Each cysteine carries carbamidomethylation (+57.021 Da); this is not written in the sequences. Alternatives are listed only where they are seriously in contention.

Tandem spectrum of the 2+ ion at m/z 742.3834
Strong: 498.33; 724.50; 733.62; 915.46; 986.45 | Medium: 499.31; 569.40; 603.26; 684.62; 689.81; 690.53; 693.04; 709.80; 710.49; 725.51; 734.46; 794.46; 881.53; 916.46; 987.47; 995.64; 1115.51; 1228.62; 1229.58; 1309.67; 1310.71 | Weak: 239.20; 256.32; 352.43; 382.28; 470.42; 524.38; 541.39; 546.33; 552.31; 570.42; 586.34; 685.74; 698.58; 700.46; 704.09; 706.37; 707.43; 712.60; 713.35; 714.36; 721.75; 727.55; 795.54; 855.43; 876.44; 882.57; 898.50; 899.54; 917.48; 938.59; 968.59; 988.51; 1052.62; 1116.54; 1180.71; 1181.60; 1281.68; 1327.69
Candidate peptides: {"VRIEAPQSGGGQER": 0.99}
Formula: C60H102N22O22; Theoretical neutral mass: 1482.7539 Da; Matched intensity: 70%; Backbone bonds with an ion: 12 of 13; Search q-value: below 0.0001
Assignments:
  239.20 b2-17
  256.32 b2
  470.42 a4
  498.33 b4
  499.31 b4 iso1
  541.39 a5
  546.33 y5
  552.31 b5-17
  569.40 b5
  570.42 b5 iso1
  586.34 y6-17
  603.26 y6
  690.53 y7
  693.04 y13^2+
  733.62 precursor-18^2+
  794.46 b7
  795.54 b7 iso1
  881.53 b8
  882.57 b8 iso1
  898.50 y9-17
  899.54 y9-17 iso1
  915.46 y9
  916.46 y9 iso1
  938.59 b9
  968.59 y10-18
  986.45 y10
  987.47 y10 iso1
  995.64 b10
  1052.62 b11
  1115.51 y11
  1116.54 y11 iso1
  1180.71 b12
  1181.60 b12 iso1
  1228.62 y12
  1229.58 y12 iso1
  1281.68 a13
  1309.67 b13
  1310.71 b13 iso1

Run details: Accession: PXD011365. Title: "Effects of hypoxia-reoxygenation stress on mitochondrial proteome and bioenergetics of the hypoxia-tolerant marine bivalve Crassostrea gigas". Biological source: Magallana gigas. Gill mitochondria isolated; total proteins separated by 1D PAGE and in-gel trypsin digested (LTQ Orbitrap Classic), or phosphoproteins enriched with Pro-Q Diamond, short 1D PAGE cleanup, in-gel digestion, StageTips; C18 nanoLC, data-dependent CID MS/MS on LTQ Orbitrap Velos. Sample conditions: material: gill mitochondria; extract: phosphoprotein-enriched mitochondrial proteins. Cleaved with trypsin. Fragment masses are of low resolution, good to about 0.5 m/z.